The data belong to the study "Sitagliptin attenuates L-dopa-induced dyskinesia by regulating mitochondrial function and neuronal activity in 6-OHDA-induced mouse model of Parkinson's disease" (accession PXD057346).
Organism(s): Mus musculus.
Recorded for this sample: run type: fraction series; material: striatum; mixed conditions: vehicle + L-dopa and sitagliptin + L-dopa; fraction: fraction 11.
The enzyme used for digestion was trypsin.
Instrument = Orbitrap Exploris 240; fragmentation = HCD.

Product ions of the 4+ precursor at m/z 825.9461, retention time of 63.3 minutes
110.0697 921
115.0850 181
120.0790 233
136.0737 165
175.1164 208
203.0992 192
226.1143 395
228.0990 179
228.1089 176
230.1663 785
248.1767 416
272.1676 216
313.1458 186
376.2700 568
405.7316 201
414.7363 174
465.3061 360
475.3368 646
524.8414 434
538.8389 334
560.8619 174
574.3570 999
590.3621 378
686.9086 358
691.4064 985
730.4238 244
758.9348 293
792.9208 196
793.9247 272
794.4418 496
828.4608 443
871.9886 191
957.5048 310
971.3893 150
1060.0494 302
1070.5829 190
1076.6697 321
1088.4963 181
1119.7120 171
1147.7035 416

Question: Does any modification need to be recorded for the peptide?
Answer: Yes; a TMT 6/10/11-plex tag on the N-terminus, a TMT 6/10/11-plex tag on K2 and a TMT 6/10/11-plex tag on K24.

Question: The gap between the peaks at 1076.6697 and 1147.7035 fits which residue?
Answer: Observed 71.0338, residue mass 71.0371, matched to alanine (A).

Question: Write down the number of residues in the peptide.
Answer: Residue count: 24.

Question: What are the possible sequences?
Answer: {"(+229.16)-LK(+229.16)QTFAPQSGPQSSSDILEHTDVK(+229.16)": 0.99}

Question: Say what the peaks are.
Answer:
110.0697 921 Imm-H
115.0850 181 ?
120.0790 233 Imm-F
136.0737 165 ?
175.1164 208 ?
203.0992 192 ?
226.1143 395 internal PQ
228.0990 179 ?
228.1089 176 ?
230.1663 785 tag ion
248.1767 416 ?
272.1676 216 ?
313.1458 186 internal PQS
376.2700 568 y1
405.7316 201 y5-H2O 2+
414.7363 174 y5 2+
465.3061 360 b4 2+
475.3368 646 y2
524.8414 434 ?
538.8389 334 b5 2+
560.8619 174 ?
574.3570 999 b6 2+
590.3621 378 y3
686.9086 358 b8 2+
691.4064 985 y4
730.4238 244 b9 2+
758.9348 293 b10 2+
792.9208 196 ?
793.9247 272 ?
794.4418 496 ?
828.4608 443 y5
871.9886 191 ?
957.5048 310 y6
971.3893 150 ?
1060.0494 302 ?
1070.5829 190 y7
1076.6697 321 b5
1088.4963 181 ?
1119.7120 171 a6
1147.7035 416 b6